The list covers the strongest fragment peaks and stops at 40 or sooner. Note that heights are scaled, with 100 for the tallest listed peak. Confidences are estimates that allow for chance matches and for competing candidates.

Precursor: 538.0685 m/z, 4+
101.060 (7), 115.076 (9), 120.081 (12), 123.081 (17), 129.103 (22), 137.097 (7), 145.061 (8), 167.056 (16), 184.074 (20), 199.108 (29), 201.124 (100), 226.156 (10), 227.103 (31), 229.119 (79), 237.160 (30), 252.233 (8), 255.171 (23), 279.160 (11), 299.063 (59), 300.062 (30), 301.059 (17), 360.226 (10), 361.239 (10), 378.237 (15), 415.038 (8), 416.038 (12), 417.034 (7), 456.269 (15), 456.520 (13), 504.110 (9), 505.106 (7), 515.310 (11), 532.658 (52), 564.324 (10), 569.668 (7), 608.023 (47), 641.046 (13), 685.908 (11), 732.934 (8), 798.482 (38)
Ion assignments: internal-PE-CO = 199.11, a2 = 201.12, internal-PK = 226.16, internal-PE = 227.10, b2 = 229.12, y16 4+ = 456.27, y16 4+ M+1 = 456.52, y9 2+ = 515.31, y14 3+ = 532.66, y16 3+ = 608.02, y17 3+ = 641.05, y12 2+ = 685.91, y14 2+ = 798.48
What it could be:
1. DLVPEPKIIDAALRACRRL, probability 0.90
Elemental formula: C94H165N29O26S
Species: Mus musculus
Observed mass: 2148.245 Da
Stretches of unproven order: D1-L2, P4-E5, P6-K7, I8-D10, A11-L19

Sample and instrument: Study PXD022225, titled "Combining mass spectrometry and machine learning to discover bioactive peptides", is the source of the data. The sample was obtained from Mus musculus. The sample: material: brain; strain: C57BL/KS; genotype: Lepr db/+; health: lean control; time: age 15 weeks. No protease digestion was performed before the peptides were measured. The fragments were produced by HCD.